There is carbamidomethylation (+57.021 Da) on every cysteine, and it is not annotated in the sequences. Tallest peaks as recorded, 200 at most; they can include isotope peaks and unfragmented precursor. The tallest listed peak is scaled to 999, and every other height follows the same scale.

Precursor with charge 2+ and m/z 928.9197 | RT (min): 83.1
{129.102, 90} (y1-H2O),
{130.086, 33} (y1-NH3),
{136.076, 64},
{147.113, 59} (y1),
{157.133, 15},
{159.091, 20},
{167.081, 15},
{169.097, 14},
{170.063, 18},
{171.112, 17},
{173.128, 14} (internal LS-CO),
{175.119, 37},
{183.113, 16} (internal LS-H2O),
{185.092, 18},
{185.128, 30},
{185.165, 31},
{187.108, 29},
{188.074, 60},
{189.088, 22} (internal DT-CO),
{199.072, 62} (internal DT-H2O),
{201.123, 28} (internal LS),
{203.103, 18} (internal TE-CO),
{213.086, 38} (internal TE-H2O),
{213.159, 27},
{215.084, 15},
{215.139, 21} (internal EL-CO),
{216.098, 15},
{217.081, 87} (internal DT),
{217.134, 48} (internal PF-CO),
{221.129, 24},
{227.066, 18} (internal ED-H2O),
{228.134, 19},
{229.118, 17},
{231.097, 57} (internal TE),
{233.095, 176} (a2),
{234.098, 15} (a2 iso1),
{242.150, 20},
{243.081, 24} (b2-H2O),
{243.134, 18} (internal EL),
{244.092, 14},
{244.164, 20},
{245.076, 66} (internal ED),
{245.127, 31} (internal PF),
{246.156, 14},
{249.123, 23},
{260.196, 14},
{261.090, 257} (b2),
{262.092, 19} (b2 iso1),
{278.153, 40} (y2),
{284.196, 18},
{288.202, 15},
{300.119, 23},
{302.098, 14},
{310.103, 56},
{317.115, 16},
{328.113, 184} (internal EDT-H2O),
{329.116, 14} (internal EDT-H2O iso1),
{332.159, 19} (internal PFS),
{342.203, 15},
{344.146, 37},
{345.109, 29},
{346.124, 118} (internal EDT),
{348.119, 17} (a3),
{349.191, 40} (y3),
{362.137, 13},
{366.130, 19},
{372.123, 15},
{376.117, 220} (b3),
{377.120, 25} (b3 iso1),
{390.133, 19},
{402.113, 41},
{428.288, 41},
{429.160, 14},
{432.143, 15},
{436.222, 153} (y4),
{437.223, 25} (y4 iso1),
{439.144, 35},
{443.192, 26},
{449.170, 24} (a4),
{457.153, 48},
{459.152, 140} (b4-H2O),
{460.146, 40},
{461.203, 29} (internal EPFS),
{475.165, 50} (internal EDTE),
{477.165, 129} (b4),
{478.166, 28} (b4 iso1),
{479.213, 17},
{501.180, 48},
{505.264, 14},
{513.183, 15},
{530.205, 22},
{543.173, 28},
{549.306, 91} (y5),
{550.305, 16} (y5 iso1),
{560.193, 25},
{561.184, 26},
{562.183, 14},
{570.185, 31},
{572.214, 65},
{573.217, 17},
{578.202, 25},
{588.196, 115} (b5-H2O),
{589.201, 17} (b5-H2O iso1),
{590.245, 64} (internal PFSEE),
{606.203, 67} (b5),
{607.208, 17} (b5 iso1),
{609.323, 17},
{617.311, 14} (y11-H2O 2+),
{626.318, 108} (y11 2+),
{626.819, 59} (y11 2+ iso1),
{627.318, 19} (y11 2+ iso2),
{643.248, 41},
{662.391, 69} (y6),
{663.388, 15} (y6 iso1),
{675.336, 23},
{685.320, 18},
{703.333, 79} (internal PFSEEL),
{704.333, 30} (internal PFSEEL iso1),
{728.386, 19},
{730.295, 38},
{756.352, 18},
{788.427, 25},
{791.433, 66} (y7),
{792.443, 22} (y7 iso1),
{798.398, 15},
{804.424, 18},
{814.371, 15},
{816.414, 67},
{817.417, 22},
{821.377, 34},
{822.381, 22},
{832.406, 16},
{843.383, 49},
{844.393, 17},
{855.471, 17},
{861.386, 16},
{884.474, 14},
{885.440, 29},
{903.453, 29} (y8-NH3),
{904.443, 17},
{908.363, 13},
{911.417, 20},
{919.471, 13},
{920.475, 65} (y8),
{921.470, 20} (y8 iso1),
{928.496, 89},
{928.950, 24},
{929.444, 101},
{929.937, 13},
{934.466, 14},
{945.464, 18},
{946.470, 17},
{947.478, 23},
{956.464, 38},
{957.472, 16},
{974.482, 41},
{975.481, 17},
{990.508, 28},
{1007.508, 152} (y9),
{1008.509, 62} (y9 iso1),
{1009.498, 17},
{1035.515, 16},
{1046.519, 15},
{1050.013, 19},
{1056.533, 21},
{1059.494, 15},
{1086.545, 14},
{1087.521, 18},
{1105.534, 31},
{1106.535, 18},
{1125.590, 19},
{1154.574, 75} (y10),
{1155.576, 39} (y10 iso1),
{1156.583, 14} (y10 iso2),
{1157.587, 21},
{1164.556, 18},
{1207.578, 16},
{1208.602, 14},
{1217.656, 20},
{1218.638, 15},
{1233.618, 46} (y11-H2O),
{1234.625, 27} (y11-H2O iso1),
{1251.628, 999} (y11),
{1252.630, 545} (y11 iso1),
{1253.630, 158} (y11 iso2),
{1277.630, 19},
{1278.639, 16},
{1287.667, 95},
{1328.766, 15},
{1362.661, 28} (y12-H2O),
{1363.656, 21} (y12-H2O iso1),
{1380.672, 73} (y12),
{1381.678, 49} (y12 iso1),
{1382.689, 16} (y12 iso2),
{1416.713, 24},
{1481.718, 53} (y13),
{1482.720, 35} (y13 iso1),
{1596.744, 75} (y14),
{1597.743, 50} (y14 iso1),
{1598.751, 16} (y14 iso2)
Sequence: MEDTEPFSEELLSAMK
Posterior probability: 99%
Molecular formula: C79H125N17O30S2 | Precursor error: +1.5 ppm | Share of listed intensity explained: 67% | Bond coverage: 14 of 15 | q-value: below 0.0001

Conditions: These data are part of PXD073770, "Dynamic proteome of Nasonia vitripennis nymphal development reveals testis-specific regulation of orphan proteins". Sample species: Nasonia vitripennis. The protein sample was treated with trypsin for digestion. Spectra were acquired on Q Exactive HF.